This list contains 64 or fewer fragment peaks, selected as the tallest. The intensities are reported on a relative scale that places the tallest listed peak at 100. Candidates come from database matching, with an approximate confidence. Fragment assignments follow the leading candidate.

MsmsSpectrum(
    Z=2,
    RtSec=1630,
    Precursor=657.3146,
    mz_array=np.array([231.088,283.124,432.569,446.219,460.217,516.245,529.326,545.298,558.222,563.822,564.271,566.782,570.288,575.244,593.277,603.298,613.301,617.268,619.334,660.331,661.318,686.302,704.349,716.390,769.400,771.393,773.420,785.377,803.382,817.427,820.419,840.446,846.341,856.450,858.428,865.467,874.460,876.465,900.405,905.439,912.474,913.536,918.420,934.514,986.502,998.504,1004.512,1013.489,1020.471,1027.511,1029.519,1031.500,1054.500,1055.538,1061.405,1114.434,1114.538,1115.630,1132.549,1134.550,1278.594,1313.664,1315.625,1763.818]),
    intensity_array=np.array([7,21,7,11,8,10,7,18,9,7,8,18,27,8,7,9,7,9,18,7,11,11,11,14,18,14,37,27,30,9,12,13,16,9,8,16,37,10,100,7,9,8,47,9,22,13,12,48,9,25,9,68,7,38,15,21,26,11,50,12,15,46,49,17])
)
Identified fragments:
y2 283.124
y8 998.504
y9 1055.538
b6 704.349
b7 803.382
b8 918.420
b9 1031.500
b9 2+ 516.245
b10 1132.549
b10 2+ 566.782
b5-H2O 558.222
b6-H2O 686.302
b7-H2O 785.377
b8-H2O 900.405
b9-H2O 1013.489
b10-H2O 1114.538
internal-PYKVDI 716.390
Putative peptide: EEGPYKVDITY - high
Modified residues: none
Elemental formula: C60H88N12O21
Calculated mass: 1312.6187 Da
Precursor mass error: -3.1 ppm
Matched intensity: 45%
Protein match: Filamin-C (FLNC, Q14315)
Measured neutral mass: 1312.615 Da

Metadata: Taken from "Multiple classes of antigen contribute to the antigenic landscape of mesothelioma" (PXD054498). Sample organism: Homo sapiens. The sample: material: pleural effusion cells; clinical group: epithelioid malignant pleural mesothelioma; extract: HLA class I peptides (W6/32 immunoprecipitation). Data were acquired on peptides that had not been treated with a protease. Data were collected on Bruker Daltonics timsTOF series.